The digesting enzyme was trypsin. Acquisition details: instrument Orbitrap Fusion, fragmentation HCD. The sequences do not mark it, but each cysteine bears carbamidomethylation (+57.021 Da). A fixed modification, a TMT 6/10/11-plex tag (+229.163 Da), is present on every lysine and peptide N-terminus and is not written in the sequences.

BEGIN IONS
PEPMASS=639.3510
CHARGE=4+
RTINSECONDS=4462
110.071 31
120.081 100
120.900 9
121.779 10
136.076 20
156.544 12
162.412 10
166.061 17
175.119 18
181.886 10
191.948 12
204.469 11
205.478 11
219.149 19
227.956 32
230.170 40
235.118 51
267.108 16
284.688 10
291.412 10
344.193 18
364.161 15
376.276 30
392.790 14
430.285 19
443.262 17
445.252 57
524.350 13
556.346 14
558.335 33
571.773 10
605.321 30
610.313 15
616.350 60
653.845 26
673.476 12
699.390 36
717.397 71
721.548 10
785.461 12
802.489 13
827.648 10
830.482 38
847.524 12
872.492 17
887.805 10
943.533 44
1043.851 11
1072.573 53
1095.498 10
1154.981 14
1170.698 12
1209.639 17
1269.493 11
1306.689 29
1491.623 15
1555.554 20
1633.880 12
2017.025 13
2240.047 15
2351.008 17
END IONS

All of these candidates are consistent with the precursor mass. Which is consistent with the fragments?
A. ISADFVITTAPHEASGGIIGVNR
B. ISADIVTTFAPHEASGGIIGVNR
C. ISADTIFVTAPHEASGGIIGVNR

C
For the b and y ions, the match counts are 13 for A, 13 for B and 15 for C.

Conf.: 0.99
Ion assignments: y1 at 175.119 | y4 at 445.252 | y5 at 558.335 | y8 at 785.461 | y9 at 872.492 | y10 at 943.533 | y11 at 1072.573 | y12 at 1209.639 | y12(2+) at 605.321 | y13 at 1306.689 | y13(2+) at 653.845 | b2 at 430.285 | b4 at 616.350 | b5 at 717.397 | b6 at 830.482 | b5-H2O at 699.390 | a6 at 802.489 | PH internal at 235.118 | HE internal at 267.108 | PHE internal at 364.161 | imm. H at 110.071 | imm. F at 120.081 | intact tag at 230.170